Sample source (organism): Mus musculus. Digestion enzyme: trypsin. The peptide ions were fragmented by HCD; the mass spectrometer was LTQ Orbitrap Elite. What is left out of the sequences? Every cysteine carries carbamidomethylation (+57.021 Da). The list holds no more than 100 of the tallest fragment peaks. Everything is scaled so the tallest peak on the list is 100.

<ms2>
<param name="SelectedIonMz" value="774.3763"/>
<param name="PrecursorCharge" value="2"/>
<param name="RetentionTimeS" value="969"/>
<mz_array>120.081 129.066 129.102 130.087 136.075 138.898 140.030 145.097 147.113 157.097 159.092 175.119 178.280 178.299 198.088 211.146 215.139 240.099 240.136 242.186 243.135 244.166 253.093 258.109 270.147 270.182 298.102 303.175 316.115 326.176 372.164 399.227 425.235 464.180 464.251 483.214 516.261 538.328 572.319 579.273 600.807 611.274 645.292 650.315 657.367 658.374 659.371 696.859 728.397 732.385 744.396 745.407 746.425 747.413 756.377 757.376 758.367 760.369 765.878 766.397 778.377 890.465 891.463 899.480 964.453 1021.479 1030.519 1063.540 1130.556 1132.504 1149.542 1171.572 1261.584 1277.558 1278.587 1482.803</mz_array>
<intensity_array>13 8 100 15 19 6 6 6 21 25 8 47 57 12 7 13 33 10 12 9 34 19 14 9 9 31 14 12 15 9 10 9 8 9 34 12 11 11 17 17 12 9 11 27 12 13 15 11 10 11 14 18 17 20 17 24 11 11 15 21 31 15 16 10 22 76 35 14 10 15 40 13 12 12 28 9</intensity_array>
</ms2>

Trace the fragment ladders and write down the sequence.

Precursor m/z 774.3763, charge 2+, neutral mass 1546.738 Da.

Reading from the C-terminal end, the y series starts at water plus a proton (19.018):
y1 175.119: +156.101 = R
y 464.251: +289.132 = a gap (residues unknown)
y 579.273: +115.022 = D
y 650.315: +71.042 = A
y 778.377: +128.062 = Q
y 964.453: +186.076 = W
y 1021.479: +57.026 = G
y 1149.542: +128.063 = Q
y 1278.587: +129.045 = E
Remainder from the last y ion to MH+: 269.16 = a gap (residues unknown)

b fragments, read from the N-terminus, starting with one proton (1.007):
b 157.097: +156.090 = a gap consistent with R, or G + V
b 270.182: +113.085 = L/I
b 399.227: +129.045 = E

The steps fix [gap 156.090]LEQGWQAD[gap 289.132]R, where a mass stands for residues that they leave open. Mass does not tell L from I, so L stands for either.

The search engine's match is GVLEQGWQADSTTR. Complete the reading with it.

156.090: GV, 156.090 by calculation
289.132: STT, 289.127 by calculation
Calculated mass 1546.738 Da; observed 1546.738 Da.

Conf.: near certain, 99%
Fragment ions: a2 129.10 | b2 157.10 | W immonium 159.09 | y1 175.12 | a3 242.19 | b3 270.18 | b4 399.23 | y4 464.25 | y5 579.27 | y6 650.32 | y7-H2O 760.37 | p-NH3++ 765.88 | y7 778.38 | y8 964.45 | y9 1021.48 | y10-NH3 1132.50 | y10 1149.54 | y11 1278.59